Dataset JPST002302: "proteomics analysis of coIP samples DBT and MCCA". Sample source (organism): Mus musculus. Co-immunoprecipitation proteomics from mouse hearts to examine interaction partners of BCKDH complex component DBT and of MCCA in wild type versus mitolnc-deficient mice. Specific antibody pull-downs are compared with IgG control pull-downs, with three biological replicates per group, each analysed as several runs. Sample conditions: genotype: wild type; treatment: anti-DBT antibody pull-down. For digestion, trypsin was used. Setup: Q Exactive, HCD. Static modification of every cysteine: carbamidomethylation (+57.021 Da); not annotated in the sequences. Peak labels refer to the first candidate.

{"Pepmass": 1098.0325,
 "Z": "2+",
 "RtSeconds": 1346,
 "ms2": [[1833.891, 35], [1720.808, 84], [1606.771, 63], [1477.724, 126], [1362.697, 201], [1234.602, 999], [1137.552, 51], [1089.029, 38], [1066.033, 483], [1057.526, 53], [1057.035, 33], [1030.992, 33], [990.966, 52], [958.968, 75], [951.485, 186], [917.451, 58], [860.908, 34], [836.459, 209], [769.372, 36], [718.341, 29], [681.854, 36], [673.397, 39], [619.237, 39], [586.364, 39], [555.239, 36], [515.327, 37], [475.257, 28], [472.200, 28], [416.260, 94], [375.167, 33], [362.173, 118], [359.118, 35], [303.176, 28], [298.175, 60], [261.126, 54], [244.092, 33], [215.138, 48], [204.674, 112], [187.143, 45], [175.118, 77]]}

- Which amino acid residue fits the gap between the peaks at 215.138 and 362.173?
  gap=147.035; residue=methionine (M) with oxidation; residue mass=147.035

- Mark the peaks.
  y(11) 1234.60
precursor-CH4SO++ 1066.03
y(7) 836.46
y(12) 1362.70
y(8) 951.49
y(13) 1477.72
b(3) 362.17
y(3) 416.26
y(15) 1720.81
y(1) 175.12
y(17)-CH4SO++ 958.97
y(14) 1606.77
b(3)-CH4SO 298.18
y(16)++ 917.45
int LM[Oxidation] 261.13
y(17)++ 990.97
y(10) 1137.55
b(2) 215.14
a(2) 187.14
y(6) 673.40
y(5) 586.36
precursor-H2O++ 1089.03
y(4) 515.33
y(12)++ 681.85
b(7)-CH4SO 769.37
y(16) 1833.89
int NED 359.12
y(15)++ 860.91
int NE 244.09
int M[Oxidation]LN 375.17
b(6) 718.34
y(2) 303.18
int LNED 472.20
b(4) 475.26

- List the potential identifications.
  {"TLM[Oxidation]LNEDKPADDYSAVLQR": "99%"}

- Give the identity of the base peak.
  The peak at m/z 1234.602 belongs to y(11), i.e. the last 11 residues (PADDYSAVLQR), charge 1+.